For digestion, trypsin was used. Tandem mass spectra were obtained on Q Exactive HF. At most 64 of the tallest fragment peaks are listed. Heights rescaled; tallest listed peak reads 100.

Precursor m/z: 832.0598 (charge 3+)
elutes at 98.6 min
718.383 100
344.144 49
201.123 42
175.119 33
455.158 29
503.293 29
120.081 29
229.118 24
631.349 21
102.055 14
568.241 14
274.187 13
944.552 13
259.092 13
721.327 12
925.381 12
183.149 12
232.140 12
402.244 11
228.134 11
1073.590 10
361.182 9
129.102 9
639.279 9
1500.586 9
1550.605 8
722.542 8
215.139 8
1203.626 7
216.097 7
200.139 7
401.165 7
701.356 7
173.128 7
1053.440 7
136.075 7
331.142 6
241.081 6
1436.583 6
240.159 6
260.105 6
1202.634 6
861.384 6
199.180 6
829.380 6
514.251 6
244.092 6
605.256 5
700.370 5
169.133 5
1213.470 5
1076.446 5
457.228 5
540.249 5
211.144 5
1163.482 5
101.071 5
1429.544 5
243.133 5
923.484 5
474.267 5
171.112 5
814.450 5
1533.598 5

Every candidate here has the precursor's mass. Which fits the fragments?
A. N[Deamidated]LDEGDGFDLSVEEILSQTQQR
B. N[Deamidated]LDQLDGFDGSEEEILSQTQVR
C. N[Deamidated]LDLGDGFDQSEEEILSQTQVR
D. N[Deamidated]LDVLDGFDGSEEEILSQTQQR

C, that is, N[Deamidated]LDLGDGFDQSEEEILSQTQVR.

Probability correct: 0.98
Peaks accounted for: 175.119 is y1 | 274.187 is y2 | 402.244 is y3 | 503.293 is y4 | 631.349 is y5 | 718.383 is y6 | 944.552 is y8 | 1073.590 is y9 | 1202.634 is y10 | 229.118 is b2 | 344.144 is b3 | 457.228 is b4 | 514.251 is b5 | 1076.446 is b10 | 1163.482 is b11 | 1550.605 is b14 | 700.370 is y6-H2O | 701.356 is y6-NH3 | 201.123 is a2 | 171.112 is int(LG) | 200.139 is int(QV-CO) | 215.139 is int(EI-CO) | 216.097 is int(QS) | 228.134 is int(QV) | 241.081 is int(EE-H2O) | 243.133 is int(EI) | 244.092 is int(DQ) | 259.092 is int(EE) | 401.165 is int(DLGD) | 101.071 is immonium Q | 102.055 is immonium E | 120.081 is immonium F